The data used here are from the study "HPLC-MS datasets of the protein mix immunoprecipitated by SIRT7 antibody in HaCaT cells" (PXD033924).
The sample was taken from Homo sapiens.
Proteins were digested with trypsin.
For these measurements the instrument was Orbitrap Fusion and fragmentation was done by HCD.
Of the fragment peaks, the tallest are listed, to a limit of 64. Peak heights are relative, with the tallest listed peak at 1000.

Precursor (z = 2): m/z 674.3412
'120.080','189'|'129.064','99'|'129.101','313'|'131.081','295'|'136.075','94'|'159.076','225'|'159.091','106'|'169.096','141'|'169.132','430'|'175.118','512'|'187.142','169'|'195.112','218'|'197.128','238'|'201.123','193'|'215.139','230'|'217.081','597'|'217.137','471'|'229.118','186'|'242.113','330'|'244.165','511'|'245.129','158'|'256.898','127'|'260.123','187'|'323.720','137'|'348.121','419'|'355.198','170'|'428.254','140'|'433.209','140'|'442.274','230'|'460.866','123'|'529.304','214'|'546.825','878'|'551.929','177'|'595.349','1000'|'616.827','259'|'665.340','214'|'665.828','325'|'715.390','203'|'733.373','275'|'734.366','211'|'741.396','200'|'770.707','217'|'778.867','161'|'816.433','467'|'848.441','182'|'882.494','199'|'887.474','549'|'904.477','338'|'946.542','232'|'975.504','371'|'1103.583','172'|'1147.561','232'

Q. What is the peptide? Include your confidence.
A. SEMIATWSPAVR
Confidence: very high
Could also be: none in contention

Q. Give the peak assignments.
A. y1 (175.118), y4 (442.274), y5 (529.304), y6 (715.390), y7 (816.433), y8 (887.474), b2 (217.081), b3 (348.121), prec-H2O²⁺ (665.340), prec-NH3²⁺ (665.828), internal SPAV (355.198), Imm-W (159.091)